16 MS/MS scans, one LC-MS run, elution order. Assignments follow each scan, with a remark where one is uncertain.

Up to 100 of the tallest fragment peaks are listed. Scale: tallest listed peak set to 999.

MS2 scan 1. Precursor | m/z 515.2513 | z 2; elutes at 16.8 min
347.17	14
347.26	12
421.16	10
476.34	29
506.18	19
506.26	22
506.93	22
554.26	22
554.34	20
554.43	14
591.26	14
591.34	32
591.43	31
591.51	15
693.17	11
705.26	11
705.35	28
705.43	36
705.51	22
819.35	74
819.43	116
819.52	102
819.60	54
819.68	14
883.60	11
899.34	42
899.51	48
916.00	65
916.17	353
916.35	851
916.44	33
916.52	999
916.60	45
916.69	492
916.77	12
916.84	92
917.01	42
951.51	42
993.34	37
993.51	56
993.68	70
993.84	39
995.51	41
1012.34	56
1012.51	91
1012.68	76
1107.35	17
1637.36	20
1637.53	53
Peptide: IPNNDEATR
Conf.: highly likely
Calculated monoisotopic mass: 1028.4887 Da
Explained intensity: 30%
Bonds covered: 6 of 8
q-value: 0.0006
Specificity: one end was not made by the enzyme
Peaks accounted for:
916.52	y8
819.43	y7
899.51	y8-NH3
705.43	y6
591.34	y5
476.34	y4
554.26	b5
506.26	p-H2O++
347.26	y3

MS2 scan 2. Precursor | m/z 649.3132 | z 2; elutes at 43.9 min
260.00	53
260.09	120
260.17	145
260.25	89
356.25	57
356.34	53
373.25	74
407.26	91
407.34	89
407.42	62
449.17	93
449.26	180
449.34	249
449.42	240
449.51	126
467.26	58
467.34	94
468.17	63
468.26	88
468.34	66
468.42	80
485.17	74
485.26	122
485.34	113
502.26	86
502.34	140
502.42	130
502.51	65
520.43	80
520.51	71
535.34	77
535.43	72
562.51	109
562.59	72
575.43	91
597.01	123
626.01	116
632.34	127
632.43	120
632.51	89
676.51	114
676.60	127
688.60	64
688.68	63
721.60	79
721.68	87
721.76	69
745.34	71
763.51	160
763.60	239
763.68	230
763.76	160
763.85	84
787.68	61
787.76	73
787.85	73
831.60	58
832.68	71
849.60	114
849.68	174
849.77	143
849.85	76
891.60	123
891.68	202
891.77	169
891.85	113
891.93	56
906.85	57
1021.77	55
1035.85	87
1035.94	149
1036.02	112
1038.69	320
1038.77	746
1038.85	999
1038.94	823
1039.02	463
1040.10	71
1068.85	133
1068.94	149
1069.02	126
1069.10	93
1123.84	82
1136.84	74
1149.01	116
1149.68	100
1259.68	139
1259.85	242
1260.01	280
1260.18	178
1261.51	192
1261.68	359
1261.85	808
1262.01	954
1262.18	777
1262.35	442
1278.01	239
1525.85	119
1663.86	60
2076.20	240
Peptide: MQFQSNISQSK
Conf.: more likely than not
Peaks accounted for:
1038.85	y9
449.34	y4
763.60	y7
891.68	y8
849.68	b7
260.17	b2
676.60	y6
562.51	y5
407.26	b3
535.34	b4
832.68	b7-NH3
831.60	b7-H2O
1021.77	y9-NH3

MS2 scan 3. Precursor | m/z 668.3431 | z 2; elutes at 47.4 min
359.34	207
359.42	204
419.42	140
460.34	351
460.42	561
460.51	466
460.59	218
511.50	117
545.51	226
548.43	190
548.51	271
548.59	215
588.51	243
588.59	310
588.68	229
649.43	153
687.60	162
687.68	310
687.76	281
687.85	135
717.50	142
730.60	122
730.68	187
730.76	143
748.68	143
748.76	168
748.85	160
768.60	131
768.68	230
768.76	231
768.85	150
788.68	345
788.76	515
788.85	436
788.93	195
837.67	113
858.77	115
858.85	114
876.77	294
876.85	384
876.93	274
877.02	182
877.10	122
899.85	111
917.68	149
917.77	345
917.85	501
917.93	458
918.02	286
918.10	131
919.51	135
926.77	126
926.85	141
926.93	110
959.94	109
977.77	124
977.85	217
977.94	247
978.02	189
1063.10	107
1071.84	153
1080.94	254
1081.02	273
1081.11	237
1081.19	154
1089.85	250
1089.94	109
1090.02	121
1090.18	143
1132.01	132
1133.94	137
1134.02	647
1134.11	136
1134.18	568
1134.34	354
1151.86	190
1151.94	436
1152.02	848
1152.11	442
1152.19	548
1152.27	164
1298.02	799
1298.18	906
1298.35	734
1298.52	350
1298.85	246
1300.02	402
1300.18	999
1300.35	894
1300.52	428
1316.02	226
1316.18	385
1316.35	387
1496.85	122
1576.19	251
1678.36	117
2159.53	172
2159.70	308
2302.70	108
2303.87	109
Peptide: AIAYETVQTPDK
Conf.: highly likely
Calculated monoisotopic mass: 1334.6718 Da
Explained intensity: 19%
Bonds covered: 8 of 11
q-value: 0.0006
Specificity: one end was not made by the enzyme
Peaks accounted for:
1152.02	y10
460.42	y4
788.76	y7
917.85	y8
876.85	b8
687.68	y6
588.59	y5
548.51	b5
1080.94	y9
977.94	b9
359.34	y3
730.68	b7-H2O
748.76	b7
419.42	b4
1133.94	y10-H2O
858.77	b8-H2O
899.85	y8-H2O
959.94	b9-H2O

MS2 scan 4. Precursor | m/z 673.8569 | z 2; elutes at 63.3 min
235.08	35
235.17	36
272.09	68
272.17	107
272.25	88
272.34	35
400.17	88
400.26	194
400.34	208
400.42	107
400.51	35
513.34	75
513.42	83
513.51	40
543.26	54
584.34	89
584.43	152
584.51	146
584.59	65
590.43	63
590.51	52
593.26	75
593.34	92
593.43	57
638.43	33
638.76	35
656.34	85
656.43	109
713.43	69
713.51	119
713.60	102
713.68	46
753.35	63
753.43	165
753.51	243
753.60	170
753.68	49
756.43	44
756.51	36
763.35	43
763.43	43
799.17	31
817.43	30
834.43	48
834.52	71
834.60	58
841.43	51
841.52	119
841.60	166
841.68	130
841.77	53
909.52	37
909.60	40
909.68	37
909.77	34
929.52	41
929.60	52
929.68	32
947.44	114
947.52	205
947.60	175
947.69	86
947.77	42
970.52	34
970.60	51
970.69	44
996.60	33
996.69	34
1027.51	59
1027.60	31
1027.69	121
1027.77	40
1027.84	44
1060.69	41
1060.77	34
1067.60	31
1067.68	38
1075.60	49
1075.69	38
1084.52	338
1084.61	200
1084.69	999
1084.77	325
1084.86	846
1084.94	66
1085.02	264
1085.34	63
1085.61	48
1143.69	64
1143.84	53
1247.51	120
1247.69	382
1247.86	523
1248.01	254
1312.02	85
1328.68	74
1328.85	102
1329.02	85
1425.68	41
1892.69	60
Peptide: VYGGEQEAIKPR
Conf.: highly likely
Calculated monoisotopic mass: 1345.6990 Da
Explained intensity: 28%
Bonds covered: 10 of 11
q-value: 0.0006
Specificity: one end was not made by the enzyme
Peaks accounted for:
1084.69	y10
1247.86	y11
400.34	y3
947.52	b9
841.60	y7
584.43	y5
1027.69	y9
713.51	y6
272.17	y2
513.42	y4
834.52	b8
929.60	b9-H2O
970.60	y8
1075.60	b10
763.43	b7
1067.68	y10-NH3
235.17	a2
817.43	b8-NH3

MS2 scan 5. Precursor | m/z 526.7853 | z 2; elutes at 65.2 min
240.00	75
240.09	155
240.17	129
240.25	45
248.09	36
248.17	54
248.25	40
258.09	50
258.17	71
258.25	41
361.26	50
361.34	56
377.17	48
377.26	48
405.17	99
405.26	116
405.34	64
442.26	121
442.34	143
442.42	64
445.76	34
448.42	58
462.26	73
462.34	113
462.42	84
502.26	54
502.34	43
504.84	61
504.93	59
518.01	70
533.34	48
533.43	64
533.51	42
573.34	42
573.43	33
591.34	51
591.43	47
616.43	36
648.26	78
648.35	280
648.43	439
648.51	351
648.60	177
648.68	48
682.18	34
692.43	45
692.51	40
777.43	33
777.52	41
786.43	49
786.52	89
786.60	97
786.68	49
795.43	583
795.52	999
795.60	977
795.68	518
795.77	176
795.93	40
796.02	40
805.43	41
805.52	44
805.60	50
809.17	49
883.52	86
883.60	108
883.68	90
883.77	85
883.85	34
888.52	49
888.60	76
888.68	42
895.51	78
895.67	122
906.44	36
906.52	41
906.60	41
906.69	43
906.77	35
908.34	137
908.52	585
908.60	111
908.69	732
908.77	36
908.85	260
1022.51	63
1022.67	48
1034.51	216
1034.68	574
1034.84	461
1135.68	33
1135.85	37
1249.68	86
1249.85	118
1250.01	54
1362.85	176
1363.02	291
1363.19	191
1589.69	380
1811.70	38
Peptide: GSIFDATLTK
Conf.: highly likely
Calculated monoisotopic mass: 1051.5550 Da
Explained intensity: 24%
Bonds covered: 8 of 9
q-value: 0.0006
Specificity: one end was not made by the enzyme
Peaks accounted for:
795.52	y7
908.69	y8
648.43	y6
240.09	b3-H2O
405.26	b4
462.34	y4
888.60	b9-H2O
258.17	b3
518.01	p-H2O++
533.43	y5
361.34	y3
502.26	b5-H2O
248.17	y2
591.34	b6
805.60	b8
377.26	a4
692.43	b7
906.69	b9
573.34	b6-H2O

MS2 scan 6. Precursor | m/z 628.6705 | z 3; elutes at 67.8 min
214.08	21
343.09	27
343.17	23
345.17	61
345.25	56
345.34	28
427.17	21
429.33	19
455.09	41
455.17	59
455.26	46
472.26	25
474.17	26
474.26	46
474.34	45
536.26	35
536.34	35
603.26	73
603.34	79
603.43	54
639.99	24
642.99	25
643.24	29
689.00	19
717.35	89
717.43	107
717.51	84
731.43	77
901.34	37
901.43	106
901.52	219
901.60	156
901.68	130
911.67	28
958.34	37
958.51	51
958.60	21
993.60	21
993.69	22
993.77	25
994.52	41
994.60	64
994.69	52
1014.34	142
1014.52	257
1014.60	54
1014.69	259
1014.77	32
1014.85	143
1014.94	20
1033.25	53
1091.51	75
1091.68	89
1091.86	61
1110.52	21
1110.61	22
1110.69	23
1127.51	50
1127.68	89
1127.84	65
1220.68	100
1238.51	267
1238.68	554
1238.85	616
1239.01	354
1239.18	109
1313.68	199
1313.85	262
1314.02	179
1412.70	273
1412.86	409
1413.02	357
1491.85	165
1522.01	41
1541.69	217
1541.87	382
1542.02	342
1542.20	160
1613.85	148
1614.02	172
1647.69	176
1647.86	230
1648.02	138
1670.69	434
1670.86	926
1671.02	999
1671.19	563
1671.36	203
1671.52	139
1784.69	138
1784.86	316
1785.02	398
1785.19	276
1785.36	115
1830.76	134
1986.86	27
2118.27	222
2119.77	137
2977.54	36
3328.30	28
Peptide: VNEEVE[Carbamidomethyl]IIGLKEEPTK
Conf.: more likely than not
Peaks accounted for:
1671.02	y14
1412.86	y12
1785.02	y15
1541.87	y13
1313.85	y11
1014.69	y9
901.52	y8
1127.68	y10
603.34	y5
731.43	y6
345.17	y3
455.17	b4-NH3
474.26	y4
343.09	b3
472.26	b4
1110.69	y10-NH3
214.08	b2

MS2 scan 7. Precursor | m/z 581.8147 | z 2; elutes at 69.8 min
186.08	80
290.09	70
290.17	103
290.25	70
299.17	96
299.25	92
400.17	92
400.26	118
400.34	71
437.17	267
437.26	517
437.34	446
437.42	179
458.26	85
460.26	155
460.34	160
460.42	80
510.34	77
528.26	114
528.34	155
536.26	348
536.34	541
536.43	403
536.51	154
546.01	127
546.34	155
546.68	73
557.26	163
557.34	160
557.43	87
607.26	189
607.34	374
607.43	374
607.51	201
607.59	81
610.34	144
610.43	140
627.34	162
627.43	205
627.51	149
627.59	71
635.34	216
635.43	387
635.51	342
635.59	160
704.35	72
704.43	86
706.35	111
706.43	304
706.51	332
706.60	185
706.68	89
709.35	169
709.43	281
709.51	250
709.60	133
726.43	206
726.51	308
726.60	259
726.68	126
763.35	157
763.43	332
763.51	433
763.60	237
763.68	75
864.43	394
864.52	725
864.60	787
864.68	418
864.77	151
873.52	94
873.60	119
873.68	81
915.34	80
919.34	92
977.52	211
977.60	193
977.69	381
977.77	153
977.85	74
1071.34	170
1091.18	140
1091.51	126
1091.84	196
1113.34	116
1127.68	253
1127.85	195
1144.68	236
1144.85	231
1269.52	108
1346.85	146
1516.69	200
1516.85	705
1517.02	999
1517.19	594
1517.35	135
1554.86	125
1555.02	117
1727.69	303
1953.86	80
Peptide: ANITQVVFDR
Conf.: highly likely
Calculated monoisotopic mass: 1161.6142 Da
Explained intensity: 23%
Bonds covered: 8 of 9
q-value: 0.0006
Specificity: one end was not made by the enzyme
Peaks accounted for:
864.60	y7
536.34	y4
437.26	y3
763.51	y6
635.43	y5
977.69	y8
726.51	b7
709.43	b7-NH3
627.43	b6
1091.84	y9
546.34	y9++
528.34	b5
610.34	b6-NH3
873.60	b8
400.26	b4
290.17	y2
299.17	b3
186.08	b2
510.34	b5-H2O

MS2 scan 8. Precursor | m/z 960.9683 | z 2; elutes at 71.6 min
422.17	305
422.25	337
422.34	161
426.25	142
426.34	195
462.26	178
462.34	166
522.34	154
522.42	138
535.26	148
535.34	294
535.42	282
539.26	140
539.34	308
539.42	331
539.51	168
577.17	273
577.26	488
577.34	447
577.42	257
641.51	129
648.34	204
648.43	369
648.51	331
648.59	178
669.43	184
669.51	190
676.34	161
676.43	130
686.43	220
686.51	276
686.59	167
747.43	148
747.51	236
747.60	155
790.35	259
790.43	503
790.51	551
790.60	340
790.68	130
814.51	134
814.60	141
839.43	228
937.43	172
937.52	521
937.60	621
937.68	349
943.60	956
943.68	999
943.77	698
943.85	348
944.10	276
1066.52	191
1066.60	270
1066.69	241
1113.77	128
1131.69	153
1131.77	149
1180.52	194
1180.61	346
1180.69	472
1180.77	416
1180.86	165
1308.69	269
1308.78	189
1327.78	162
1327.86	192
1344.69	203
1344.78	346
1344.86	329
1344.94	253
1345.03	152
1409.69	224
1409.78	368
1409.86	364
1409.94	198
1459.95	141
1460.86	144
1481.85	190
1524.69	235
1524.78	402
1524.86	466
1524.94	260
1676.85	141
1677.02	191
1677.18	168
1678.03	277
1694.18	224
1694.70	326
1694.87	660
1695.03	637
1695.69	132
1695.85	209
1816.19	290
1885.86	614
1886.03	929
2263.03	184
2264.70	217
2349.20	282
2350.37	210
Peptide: IIGLDTQNEFNVDNNSK
Conf.: highly likely
Calculated monoisotopic mass: 1919.9225 Da
Explained intensity: 20%
Bonds covered: 11 of 16
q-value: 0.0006
Specificity: one end was not made by the enzyme
Peaks accounted for:
1694.87	y15
937.60	y8
790.51	y7
577.26	y5
1180.69	y10
1524.86	y13
1409.78	y12
1344.78	b12
1066.60	y9
1308.69	y11
1327.86	b12-NH3
462.26	y4
676.34	y6
1131.69	b10
1460.86	b13 M+1
1459.95	b13
1676.85	y15-H2O
1113.77	b10-H2O

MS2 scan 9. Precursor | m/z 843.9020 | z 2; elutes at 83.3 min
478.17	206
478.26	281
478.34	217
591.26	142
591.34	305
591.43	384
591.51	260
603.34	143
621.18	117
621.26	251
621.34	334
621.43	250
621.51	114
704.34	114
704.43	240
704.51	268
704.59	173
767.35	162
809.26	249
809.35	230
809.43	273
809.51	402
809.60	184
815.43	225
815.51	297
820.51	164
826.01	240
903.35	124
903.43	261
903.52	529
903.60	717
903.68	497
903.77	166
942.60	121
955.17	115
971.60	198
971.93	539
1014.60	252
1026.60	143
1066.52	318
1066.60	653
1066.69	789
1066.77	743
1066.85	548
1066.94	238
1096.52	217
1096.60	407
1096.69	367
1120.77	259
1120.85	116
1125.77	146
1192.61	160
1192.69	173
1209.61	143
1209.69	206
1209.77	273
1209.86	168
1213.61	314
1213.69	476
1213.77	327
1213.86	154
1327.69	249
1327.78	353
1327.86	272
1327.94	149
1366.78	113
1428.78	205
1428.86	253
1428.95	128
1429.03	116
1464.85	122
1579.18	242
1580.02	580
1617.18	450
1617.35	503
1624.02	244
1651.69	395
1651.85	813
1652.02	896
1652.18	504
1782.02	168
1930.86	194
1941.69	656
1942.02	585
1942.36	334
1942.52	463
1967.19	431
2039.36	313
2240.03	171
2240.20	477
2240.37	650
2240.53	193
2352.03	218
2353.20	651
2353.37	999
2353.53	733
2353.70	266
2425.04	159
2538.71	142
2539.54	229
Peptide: [Carbamidomethyl]-SNTNFYAQIIDDTK
Conf.: less likely
Peaks accounted for:
1066.69	y9
903.60	y8
1213.69	y10
1096.60	b9
591.43	y5
1327.78	y11
621.34	b5
815.51	y7-NH3
478.26	y4
1209.77	b10
704.51	y6
1428.86	y12
1192.69	b10-NH3
767.35	b6-NH3
603.34	b5-H2O

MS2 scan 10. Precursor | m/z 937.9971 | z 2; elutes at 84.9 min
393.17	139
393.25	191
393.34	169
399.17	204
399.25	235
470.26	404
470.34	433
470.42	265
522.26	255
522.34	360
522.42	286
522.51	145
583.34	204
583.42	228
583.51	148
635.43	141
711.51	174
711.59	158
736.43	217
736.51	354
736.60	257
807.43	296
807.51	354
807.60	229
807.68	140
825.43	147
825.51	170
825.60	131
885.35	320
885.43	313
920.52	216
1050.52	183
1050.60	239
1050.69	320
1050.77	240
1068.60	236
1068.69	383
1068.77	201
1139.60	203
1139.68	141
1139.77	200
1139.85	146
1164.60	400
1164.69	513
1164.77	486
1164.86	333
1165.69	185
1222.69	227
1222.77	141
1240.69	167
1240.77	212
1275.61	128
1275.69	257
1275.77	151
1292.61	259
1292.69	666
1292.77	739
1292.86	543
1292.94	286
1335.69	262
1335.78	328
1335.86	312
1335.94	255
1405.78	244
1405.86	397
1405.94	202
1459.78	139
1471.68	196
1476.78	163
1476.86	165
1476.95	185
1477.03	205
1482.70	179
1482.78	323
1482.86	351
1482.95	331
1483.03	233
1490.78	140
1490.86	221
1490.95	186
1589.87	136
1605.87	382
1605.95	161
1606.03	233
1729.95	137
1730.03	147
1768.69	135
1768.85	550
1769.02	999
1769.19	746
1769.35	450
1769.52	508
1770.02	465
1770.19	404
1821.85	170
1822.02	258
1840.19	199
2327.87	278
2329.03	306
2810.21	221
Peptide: [Carbamidomethyl]-VLEALQNNEATLEFVK
Conf.: more likely than not
Peaks accounted for:
1292.77	y11
1164.69	y10
470.34	b4
1405.86	y12
1068.69	b9
1605.87	y14
522.34	y4
807.51	y7
736.51	y6
1482.86	b13
1335.78	b12-H2O
1050.69	y9
1275.69	y11-NH3
399.25	b3
583.42	b5
1222.69	b11-H2O
1240.77	b11
1139.60	b10
393.25	y3
1476.95	y13
711.51	b6
825.51	b7
635.43	y5
1459.78	y13-NH3

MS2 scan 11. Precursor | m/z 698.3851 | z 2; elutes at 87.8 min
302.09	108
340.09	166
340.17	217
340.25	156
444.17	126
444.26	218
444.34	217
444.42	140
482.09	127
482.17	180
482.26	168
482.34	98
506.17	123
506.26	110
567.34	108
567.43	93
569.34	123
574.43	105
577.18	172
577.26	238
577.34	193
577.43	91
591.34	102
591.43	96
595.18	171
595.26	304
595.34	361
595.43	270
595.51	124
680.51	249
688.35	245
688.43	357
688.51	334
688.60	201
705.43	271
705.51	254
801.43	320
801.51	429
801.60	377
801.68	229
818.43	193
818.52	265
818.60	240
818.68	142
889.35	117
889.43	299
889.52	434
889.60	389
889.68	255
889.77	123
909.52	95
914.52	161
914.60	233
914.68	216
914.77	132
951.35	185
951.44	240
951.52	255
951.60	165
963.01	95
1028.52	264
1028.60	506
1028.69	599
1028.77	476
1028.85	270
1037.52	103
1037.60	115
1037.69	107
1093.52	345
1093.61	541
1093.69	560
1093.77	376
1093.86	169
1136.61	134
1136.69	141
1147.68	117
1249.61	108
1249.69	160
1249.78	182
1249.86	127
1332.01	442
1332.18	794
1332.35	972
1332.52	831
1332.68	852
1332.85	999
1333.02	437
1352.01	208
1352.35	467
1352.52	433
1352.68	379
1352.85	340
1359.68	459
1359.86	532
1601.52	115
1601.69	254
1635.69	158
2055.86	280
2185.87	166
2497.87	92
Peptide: [Carbamidomethyl]-FYNLLNSQVLK
Conf.: about even
Peaks accounted for:
1028.69	y9
801.51	y7
595.34	b4
688.43	y6
577.26	b4-H2O
914.60	y8
340.17	a2
1249.78	b10
482.17	b3
1136.69	b9
1037.60	b8
567.34	a4
574.43	y5
909.52	b7

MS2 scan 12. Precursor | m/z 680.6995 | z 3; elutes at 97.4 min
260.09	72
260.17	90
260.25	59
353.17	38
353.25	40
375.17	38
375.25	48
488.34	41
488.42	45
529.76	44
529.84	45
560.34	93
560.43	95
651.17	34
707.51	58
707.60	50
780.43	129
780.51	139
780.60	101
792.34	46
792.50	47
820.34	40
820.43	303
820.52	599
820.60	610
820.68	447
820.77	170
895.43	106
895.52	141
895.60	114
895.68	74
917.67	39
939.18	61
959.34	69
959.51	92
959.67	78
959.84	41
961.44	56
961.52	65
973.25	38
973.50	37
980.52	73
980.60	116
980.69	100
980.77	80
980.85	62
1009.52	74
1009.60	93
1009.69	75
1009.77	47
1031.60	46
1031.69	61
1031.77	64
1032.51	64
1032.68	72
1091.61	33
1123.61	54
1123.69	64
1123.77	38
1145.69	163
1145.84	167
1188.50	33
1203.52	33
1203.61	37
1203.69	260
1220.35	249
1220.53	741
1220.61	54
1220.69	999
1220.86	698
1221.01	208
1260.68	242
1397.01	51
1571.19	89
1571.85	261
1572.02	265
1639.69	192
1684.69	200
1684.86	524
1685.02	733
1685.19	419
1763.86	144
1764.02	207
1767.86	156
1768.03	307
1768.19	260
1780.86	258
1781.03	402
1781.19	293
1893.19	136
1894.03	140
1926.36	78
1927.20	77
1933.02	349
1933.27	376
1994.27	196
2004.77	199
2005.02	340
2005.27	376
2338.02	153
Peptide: IPLHIVFPNNDEYLDIK
Conf.: highly likely
Calculated monoisotopic mass: 2039.0728 Da
Explained intensity: 22%
Bonds covered: 8 of 16
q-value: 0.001
Specificity: one end was not made by the enzyme
Peaks accounted for:
1220.69	y10
820.60	b7
1781.03	b15
1203.69	y10-NH3
1260.68	b11
1764.02	b15-NH3
1145.84	b10
895.52	y7
780.51	y6
1009.60	y8
260.17	y2
1031.77	b9
1123.69	y9
375.25	y3
792.50	a7
488.42	y4
917.67	b8

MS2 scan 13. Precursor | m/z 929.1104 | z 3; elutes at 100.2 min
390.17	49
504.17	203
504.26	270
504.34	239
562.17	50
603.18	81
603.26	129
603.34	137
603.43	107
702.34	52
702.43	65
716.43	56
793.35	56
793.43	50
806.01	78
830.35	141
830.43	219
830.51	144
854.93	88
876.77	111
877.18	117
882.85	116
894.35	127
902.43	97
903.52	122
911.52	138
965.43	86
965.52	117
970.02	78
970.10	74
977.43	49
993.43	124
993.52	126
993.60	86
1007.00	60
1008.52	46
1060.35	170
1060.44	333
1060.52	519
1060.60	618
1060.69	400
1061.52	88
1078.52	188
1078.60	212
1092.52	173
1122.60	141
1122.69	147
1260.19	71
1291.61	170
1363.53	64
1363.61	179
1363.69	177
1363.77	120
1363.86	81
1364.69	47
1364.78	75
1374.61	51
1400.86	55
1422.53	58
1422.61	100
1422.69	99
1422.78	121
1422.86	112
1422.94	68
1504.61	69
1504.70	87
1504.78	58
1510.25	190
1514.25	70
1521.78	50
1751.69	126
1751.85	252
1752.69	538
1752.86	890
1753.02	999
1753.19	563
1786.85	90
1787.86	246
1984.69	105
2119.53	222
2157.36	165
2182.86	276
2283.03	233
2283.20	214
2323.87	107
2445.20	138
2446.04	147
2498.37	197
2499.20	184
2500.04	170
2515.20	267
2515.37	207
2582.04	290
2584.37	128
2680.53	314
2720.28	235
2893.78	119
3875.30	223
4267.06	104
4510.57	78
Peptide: [Carbamidomethyl]-VLAEC[Carbamidomethyl]YATIGEVGNEEYNLVNWGK
Conf.: more likely than not
Peaks accounted for:
1060.60	b9-H2O
2582.04	b22
2182.86	b19
504.26	y4
830.43	y7
1078.52	b9 or y19++
1363.61	b12
1291.61	b22++
1122.69	y9
2446.04	y21 M+1
2445.20	y21
603.34	y5
993.52	y8
1422.78	y12
965.52	b8
902.43	y16-NH3++ or y16-H2O++
1504.70	y13-NH3
716.43	y6
793.35	b6
562.17	y9++
1521.78	y13
390.17	y3

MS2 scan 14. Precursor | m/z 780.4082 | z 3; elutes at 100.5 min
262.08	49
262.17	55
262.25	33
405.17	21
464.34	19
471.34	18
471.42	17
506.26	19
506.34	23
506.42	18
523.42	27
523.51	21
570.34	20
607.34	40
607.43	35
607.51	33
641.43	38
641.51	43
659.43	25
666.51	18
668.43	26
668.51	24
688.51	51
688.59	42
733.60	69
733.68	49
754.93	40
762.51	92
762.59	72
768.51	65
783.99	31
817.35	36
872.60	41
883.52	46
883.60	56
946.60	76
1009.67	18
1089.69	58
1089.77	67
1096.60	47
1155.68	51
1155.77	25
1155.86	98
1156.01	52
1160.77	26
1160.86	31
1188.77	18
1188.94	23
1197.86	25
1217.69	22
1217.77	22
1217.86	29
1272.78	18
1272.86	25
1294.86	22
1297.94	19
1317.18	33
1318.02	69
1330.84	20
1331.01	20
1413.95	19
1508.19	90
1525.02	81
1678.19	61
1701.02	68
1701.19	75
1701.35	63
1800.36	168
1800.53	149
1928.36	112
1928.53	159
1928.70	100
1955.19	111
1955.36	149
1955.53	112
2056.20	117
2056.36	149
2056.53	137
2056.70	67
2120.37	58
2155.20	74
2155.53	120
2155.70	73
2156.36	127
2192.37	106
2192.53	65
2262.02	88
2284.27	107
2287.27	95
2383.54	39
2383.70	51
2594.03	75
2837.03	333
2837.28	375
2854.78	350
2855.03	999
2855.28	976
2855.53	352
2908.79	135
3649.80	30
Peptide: AIVTPGQ[Deamidated]DIILGNYYLTTEEK
Conf.: less likely
Peaks accounted for:
1955.36	y17
2056.36	y18
2155.53	y19
883.60	y7
607.34	y5
1160.86	y9
1217.86	y10
668.43	b7
506.34	y4
1331.01	y11
1009.67	b10

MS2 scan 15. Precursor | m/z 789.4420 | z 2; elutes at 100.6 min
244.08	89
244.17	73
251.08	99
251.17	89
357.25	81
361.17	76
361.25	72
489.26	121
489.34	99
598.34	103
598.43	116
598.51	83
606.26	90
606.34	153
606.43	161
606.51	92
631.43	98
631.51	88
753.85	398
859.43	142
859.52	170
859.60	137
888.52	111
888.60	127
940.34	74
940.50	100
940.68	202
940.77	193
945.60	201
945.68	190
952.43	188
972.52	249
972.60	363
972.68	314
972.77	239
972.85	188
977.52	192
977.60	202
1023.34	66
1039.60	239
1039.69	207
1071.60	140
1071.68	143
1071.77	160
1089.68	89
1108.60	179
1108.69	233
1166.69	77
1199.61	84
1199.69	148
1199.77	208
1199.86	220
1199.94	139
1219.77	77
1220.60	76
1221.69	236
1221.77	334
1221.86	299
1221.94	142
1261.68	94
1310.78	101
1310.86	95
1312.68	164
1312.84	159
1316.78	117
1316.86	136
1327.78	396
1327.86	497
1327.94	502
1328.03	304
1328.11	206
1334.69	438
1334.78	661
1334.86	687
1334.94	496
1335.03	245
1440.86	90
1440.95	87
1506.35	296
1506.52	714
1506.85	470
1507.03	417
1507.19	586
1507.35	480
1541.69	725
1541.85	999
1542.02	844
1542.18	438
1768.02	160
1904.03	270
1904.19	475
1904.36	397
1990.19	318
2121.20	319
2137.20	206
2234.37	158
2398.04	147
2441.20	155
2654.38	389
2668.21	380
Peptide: HLQQVIEEMLLPK
Conf.: highly likely
Calculated monoisotopic mass: 1576.8647 Da
Explained intensity: 16%
Bonds covered: 10 of 12
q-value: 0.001
Specificity: one end was not made by the enzyme
Peaks accounted for:
1334.86	b11
1327.94	y11
972.60	y8
1221.77	b10
1108.69	b9
1199.86	y10
977.60	b8
859.52	y7
606.43	b5
1071.77	y9
1316.86	b11-H2O
1310.78	y11-NH3
251.08	b2
489.34	b4-H2O
1440.86	y12
244.08	y2
357.25	y3
361.17	b3-H2O

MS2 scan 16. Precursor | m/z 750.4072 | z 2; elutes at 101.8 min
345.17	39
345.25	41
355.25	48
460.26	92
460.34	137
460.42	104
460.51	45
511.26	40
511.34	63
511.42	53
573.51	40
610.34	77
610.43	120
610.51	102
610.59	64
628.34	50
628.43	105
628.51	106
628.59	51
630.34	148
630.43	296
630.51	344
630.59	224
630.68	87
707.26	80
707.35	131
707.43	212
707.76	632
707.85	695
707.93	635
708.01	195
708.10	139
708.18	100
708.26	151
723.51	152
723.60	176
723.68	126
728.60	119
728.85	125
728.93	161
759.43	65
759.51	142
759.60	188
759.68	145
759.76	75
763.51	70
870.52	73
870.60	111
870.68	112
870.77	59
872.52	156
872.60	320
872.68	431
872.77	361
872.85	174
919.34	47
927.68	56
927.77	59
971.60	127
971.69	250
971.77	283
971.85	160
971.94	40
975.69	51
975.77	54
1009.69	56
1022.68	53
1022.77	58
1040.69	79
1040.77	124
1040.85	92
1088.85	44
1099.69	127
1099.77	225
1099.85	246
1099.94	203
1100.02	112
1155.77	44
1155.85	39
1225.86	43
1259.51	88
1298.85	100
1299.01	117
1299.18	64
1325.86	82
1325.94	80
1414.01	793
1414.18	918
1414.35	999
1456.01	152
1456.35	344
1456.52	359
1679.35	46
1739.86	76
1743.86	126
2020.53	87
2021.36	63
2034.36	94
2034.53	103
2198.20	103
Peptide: ESAIQVLEGLDAVR
Conf.: highly likely
Calculated monoisotopic mass: 1498.7991 Da
Explained intensity: 16%
Bonds covered: 9 of 13
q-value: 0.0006
Specificity: one end was not made by the enzyme
Peaks accounted for:
872.68	y8
630.51	y6
971.77	y9
1099.85	y10
759.60	y7
723.60	b7-H2O
460.34	y4
1040.77	b10
610.43	b6-H2O
870.68	b8
628.51	b6
1325.86	b13
511.34	b5-H2O
927.77	b9
1022.77	b10-H2O
1155.77	b11
345.25	y3
573.51	y5

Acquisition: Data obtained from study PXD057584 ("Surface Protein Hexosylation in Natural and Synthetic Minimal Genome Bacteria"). Species listed for the study: Mycoplasmoides genitalium G37 and Mycoplasma mycoides subsp. capri str. GM12. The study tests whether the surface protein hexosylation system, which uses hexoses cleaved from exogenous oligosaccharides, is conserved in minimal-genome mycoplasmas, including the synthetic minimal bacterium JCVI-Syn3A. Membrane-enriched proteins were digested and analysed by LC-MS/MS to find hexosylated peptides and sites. Experimental condition: strain: JCVI-Syn3A; material: membrane-enriched cell fraction; genotype: synthetic minimal genome; medium: SP4 medium with 3 mg/mL maltose; time: stationary phase; extract: trypsin/Lys-C digest, C18 cleanup. Digestion protease: trypsin. Acquired on LTQ Orbitrap Velos Pro. Fragment m/z values are accurate only to about 0.5.